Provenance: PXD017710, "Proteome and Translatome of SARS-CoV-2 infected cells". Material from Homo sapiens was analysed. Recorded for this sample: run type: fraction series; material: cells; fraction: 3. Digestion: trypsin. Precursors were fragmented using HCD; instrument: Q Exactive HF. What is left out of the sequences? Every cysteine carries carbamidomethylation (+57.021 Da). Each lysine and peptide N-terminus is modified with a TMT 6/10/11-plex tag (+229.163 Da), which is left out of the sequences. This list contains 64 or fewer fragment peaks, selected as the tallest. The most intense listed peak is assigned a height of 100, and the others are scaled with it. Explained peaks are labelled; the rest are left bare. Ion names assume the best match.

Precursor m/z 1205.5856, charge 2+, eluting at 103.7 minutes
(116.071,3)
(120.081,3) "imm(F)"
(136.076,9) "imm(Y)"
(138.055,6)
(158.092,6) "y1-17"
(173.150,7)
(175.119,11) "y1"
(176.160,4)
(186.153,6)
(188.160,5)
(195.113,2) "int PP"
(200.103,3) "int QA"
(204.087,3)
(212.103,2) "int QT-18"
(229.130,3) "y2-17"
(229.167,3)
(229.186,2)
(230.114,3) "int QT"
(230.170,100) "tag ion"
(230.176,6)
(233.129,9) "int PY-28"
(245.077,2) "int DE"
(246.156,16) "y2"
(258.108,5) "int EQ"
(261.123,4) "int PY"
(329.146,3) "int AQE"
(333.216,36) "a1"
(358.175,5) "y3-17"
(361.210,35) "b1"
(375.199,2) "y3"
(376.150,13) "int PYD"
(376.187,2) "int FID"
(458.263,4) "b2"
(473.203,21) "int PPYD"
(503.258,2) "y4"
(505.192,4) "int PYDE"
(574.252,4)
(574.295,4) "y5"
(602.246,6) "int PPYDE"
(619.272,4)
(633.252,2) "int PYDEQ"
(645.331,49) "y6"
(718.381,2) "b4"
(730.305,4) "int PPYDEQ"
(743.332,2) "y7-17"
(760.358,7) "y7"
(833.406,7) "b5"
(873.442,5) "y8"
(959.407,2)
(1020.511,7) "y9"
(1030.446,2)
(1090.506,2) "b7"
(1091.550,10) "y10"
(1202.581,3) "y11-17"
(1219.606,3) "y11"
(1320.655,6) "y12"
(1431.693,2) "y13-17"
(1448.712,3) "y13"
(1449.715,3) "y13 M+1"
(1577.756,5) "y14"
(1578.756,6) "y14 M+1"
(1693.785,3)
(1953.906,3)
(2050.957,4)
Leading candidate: MPPYDEQTQAFIDAAQEAR
Confidence: near certain, 99%
Alternative assignments: nothing close
Precursor error: +3.8 ppm
Bond coverage: 17 of 18
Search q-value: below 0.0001
Source protein: Glucosidase 2 subunit beta (PRKCSH, P14314)
Protein's organism: Homo sapiens
Measured neutral mass: 2409.157 Da
Order not shown by the fragments: P3-Y4